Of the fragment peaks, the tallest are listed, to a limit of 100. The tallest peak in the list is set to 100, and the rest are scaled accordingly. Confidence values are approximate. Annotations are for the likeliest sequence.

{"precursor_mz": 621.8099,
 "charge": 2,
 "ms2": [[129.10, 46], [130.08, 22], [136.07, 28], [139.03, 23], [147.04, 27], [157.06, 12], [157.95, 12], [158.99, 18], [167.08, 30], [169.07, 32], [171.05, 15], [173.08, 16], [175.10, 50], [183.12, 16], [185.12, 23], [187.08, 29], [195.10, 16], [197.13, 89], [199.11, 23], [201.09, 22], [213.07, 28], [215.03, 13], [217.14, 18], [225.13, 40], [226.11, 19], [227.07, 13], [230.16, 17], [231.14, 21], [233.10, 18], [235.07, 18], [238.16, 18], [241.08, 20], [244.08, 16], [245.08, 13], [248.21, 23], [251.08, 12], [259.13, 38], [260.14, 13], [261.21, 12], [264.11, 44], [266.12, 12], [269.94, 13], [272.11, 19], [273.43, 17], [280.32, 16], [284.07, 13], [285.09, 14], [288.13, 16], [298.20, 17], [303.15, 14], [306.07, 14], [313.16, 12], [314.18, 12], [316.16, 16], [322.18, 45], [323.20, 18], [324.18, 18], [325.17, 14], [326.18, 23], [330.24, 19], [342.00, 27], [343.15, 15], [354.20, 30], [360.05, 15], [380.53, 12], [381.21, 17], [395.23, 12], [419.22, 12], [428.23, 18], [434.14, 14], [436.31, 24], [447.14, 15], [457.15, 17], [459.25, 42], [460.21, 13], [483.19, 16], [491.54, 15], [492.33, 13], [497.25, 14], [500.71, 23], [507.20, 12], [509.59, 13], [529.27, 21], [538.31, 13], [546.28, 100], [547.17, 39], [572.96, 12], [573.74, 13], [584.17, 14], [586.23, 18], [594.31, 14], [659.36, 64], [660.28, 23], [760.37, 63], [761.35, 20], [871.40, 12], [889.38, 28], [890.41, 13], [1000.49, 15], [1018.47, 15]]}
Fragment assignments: y1 at 175.10, y2 at 322.18, y3 at 459.25, y4 at 546.28, y5 at 659.36, y6 at 760.37, y7 at 889.38, y8 at 1018.47, b2 at 225.13, b3 at 354.20, b4 at 483.19, b5 at 584.17, y1-H2O at 157.06, y4-NH3 at 529.27, y7-H2O at 871.40, y8-H2O at 1000.49, a2 at 197.13, a3 at 326.18, y3 isotope at 460.21, y4 isotope at 547.17, y5 isotope at 660.28, y6 isotope at 761.35, y7 isotope at 890.41
First choice: [Ammonia-loss]-QIEETLSHFR (confident)
PTMs: ammonia loss on the N-terminus
Calculated mass: 1241.6041 Da
Share of listed intensity explained: 36%
From protein: Hexokinase-1 (Hk1, P17710)
Protein positions: 525-534
Species: Mus musculus
Stretches of unproven order: Q1-I2

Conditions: The origin of the sample is Mus musculus. Measurements were performed with Orbitrap Fusion Lumos as the instrument. Low-resolution MS/MS; allow 0.5 m/z on fragment masses.